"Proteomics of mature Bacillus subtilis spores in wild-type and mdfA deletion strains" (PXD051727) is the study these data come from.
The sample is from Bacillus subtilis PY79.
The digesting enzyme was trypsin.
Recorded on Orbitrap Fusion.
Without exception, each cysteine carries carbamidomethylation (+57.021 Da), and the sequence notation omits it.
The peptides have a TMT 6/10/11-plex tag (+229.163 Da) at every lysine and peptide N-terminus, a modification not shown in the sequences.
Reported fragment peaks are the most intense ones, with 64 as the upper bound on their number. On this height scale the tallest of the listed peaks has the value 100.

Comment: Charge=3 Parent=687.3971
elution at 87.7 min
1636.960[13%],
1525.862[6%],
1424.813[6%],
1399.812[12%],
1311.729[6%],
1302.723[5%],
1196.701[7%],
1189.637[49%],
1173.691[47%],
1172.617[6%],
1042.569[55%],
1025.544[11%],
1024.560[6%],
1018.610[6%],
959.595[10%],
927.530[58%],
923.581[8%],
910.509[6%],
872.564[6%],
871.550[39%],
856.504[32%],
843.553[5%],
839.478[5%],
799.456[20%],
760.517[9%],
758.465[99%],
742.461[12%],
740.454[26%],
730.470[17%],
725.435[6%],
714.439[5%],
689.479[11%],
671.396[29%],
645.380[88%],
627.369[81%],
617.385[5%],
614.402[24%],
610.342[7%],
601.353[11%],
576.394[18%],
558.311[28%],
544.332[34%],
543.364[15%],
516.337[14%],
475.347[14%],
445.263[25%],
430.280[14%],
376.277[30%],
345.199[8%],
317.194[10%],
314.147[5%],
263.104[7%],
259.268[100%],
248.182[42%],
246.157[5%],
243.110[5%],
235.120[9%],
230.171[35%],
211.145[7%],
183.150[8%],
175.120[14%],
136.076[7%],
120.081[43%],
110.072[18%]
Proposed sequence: TNVTLIFN(deam)ANQALLAAR 0.99
Modifications: deamidation on N8 | Calculated monoisotopic mass: 2059.1629 Da | Error: +3.2 ppm | Matched intensity: 60% | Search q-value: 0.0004 | Measured neutral mass: 2059.169 Da | Order taken from the database: T1-N2, N8-A9
What each peak is:
Imm-F 120.081
y(1) 175.120
whole tag 230.171
internal-NQ 243.110
y(2) 246.157
internal-FN(deam) 263.104
internal-ANQ 314.147
y(3) 317.194
y(4) 430.280
b(2) 445.263
a(3) 516.337
y(5) 543.364
b(3) 544.332
y(6) 614.402
a(4) 617.385
b(4)-H2O 627.369
b(4) 645.380
y(7)-NH3 725.435
a(5) 730.470
b(5)-H2O 740.454
y(7) 742.461
b(5) 758.465
y(15)-H2O^2 799.456
y(8)-NH3 839.478
a(6) 843.553
y(8) 856.504
b(6) 871.550
y(9)-NH3 910.509
b(7) 1018.610
y(10)-NH3 1025.544
y(10) 1042.569
y(11)-NH3 1172.617
y(11) 1189.637
y(12) 1302.723